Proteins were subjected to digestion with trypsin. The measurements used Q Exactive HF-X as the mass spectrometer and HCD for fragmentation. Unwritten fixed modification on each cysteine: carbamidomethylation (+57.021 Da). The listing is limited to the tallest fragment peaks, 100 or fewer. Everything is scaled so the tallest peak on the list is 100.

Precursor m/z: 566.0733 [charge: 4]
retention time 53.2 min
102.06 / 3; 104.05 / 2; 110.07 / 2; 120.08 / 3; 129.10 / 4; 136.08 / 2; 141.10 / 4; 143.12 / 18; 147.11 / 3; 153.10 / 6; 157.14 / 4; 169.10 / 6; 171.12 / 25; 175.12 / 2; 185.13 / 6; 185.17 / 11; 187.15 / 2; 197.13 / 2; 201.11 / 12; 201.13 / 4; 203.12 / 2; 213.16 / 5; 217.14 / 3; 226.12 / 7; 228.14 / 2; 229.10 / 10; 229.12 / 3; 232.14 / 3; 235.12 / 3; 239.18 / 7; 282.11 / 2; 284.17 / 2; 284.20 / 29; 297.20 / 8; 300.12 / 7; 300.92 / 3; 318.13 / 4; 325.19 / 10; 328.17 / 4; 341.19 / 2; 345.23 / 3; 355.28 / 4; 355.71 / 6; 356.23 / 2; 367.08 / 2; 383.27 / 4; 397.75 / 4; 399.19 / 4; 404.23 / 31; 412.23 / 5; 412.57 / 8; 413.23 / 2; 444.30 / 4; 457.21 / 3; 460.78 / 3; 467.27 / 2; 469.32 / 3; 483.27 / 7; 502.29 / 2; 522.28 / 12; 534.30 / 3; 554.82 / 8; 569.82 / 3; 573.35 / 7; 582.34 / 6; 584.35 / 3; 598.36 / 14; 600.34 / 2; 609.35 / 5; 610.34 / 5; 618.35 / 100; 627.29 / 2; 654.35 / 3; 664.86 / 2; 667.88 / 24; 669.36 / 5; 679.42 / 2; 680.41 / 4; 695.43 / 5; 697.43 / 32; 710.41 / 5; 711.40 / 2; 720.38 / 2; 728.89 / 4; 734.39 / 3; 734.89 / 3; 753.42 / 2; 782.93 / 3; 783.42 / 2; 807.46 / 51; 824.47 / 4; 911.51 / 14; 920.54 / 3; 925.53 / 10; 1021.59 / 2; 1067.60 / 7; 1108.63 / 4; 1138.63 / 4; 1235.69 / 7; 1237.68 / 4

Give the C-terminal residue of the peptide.
Arginine, i.e. R.

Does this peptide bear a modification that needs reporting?
Negative.

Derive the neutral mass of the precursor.
It is 2260.264 Da, since (m/z − 1.00728) × 4 gives that value.

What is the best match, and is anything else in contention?
KNLIEVPMVESTIPHEVIGR
Assignment confidence: confident

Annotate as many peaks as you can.
  175.12 y1
  232.14 y2
  345.23 y3
  444.30 y4
  573.35 y5
  710.41 y6
  355.71 y6(2+)
  807.46 y7
  404.23 y7(2+)
  920.54 y8
  460.78 y8(2+)
  1021.59 y9
  1108.63 y10
  554.82 y10(2+)
  1237.68 y11
  413.23 y11(3+)
  734.39 y13(2+)
  782.93 y14(2+)
  522.28 y14(3+)
  356.23 b3
  469.32 b4
  598.36 b5
  697.43 b6
  397.75 b7(2+)
  925.53 b8
  502.29 y9-H2O(2+)
  610.34 y11-H2O(2+)
  226.12 b2-NH3
  679.42 b6-H2O
  680.41 b6-NH3
  300.12 internal EST-H2O
  318.13 internal EST
  328.17 internal VPM
  102.06 immonium E
  104.05 immonium M
  110.07 immonium H
  734.89 y13(2+) M+1

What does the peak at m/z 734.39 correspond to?
Assignment for m/z 734.39: y13(2+), i.e. the last 13 residues (MVESTIPHEVIGR), charge 2+.

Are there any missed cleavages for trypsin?
Count: 1. Location: after K1.